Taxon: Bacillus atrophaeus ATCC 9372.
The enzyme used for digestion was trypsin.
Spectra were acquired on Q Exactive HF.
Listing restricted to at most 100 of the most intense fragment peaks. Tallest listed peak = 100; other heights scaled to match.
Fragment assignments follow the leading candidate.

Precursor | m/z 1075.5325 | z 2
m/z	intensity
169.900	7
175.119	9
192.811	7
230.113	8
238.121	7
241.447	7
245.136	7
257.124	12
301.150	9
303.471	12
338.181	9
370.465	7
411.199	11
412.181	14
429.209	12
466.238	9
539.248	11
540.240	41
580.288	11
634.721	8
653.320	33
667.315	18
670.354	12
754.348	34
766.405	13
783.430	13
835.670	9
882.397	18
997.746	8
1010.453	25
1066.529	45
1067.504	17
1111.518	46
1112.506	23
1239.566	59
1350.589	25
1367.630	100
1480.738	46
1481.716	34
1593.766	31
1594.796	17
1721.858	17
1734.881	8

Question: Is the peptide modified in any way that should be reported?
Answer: No, none.

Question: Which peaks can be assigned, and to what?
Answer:
y1+	175.119
b2+	230.113
int. QQ	257.124
b3+	301.150
y2+	338.181
b4-H2O+	411.199
b4-NH3+	412.181
b4+	429.209
y3+	466.238
b5-H2O+	539.248
b5-NH3+	540.240
y4+	580.288
b6-NH3+	653.320
y5+	667.315
b6+	670.354
y6+	754.348
b7-NH3+	766.405
b7+	783.430
y7+	882.397
y8+	1010.453
precursor-H2O++	1066.529
y9+	1111.518
y10+	1239.566
y11-NH3+	1350.589
y11+	1367.630
y12+	1480.738
y14+	1721.858

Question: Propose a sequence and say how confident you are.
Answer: QTAQQLIQQTQQSSNQYR (very high, 99%)